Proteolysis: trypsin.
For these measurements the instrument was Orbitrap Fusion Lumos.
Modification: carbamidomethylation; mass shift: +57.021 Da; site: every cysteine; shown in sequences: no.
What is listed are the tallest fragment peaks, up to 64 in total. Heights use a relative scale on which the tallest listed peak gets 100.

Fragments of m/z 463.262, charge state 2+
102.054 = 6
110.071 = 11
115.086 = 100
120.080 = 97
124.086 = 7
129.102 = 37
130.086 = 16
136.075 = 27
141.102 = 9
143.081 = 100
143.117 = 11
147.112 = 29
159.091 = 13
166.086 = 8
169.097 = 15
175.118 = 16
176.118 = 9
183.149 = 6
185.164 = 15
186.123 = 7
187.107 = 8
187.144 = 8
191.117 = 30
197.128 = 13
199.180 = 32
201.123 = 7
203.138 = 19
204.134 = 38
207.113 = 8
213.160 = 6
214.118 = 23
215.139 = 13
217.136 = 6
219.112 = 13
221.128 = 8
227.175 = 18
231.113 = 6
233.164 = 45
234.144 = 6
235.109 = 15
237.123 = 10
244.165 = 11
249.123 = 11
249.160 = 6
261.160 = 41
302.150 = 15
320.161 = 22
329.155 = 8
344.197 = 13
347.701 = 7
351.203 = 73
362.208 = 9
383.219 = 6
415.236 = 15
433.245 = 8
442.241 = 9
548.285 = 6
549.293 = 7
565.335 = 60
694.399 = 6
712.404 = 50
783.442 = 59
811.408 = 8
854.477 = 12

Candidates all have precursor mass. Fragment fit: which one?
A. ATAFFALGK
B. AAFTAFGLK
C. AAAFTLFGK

Candidate C. The matched b and y ions number 3 for A, 4 for B and 9 for C.

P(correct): 99%
Peaks accounted for:
  147.112 y1
  204.134 y2
  351.203 y3
  565.335 y5
  712.404 y6
  783.442 y7
  854.477 y8
  143.081 b2
  214.118 b3
  129.102 y1-H2O
  130.086 y1-NH3
  187.107 y2-NH3
  694.399 y6-H2O
  347.701 y6-H2O++
  383.219 y7-H2O++
  115.086 a2
  186.123 a3
  187.144 int TL-CO
  191.117 int AF-CO
  197.128 int TL-H2O
  215.139 int TL
  219.112 int AF
  221.128 int FT-CO
  231.113 int FT-H2O
  233.164 int LF-CO
  249.123 int FT
  261.160 int LF
  302.150 int AFT-H2O
  320.161 int AFT
  344.197 int FTL-H2O
  362.208 int FTL
  433.245 int AFTL
  120.080 immonium F